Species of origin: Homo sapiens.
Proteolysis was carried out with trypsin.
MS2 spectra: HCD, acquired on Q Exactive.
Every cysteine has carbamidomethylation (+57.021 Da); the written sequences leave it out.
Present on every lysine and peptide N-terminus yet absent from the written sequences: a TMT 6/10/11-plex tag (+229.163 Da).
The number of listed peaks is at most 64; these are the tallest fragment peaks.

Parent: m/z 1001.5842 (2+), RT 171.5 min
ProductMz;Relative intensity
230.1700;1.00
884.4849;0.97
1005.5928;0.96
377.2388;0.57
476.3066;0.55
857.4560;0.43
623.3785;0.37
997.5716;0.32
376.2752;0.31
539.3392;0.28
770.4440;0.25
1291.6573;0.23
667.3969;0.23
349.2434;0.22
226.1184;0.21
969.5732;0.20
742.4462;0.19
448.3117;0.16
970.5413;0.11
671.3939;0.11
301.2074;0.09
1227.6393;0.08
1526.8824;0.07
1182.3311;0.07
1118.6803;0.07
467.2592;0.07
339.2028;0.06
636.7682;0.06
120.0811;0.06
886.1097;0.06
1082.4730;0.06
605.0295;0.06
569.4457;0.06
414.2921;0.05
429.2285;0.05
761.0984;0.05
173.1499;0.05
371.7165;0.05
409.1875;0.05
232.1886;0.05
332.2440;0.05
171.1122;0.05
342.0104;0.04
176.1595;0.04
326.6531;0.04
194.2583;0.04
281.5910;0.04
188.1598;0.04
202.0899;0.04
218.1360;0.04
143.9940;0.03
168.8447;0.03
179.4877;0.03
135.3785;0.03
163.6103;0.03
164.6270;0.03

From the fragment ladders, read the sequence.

Converting the precursor at m/z 1001.5842 (2+) to neutral mass gives 2001.154 Da.

y series from the C-terminal end, starting value H2O + H+ (19.018):
y1 376.2752: +357.2574 = K(+229.16)
y2 539.3392: +163.0640 = Y
y3 667.3969: +128.0577 = Q
y? 1005.5928: +338.1959 = a gap, not read here
y? 1118.6803: +113.0875 = L/I
From the last y ion to the whole peptide (MH+): 883.48 = a gap, not read here

b series from the N-terminal end, starting value H+ (1.007):
b1 377.2388: +376.2315 = F with the terminal +229.16
b2 476.3066: +99.0678 = V
b3 623.3785: +147.0719 = F
b4 770.4440: +147.0655 = F
b5 884.4849: +114.0409 = N
b6 997.5716: +113.0867 = L/I

Combined: FVFFNL[338.1959]QYK. These steps give only the mass of each gap. Read L as L or I.

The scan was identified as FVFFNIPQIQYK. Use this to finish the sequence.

- PQI: calculated 338.195, observed 338.1959
Total: 2001.149 Da calculated, 2001.154 Da from the precursor.

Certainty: confident, 99%
Fragment assignments:
y1	376.2752
y2	539.3392
y3	667.3969
y6	1005.5928
y7	1118.6803
b1	377.2388
b2	476.3066
b3	623.3785
b4	770.4440
b5	884.4849
b6	997.5716
a1	349.2434
a2	448.3117
a4	742.4462
a6	969.5732
int PQ	226.1184
int IPQ	339.2028
int FFN	409.1875
int PQIQ	467.2592
immonium F	120.0811
whole tag	230.1700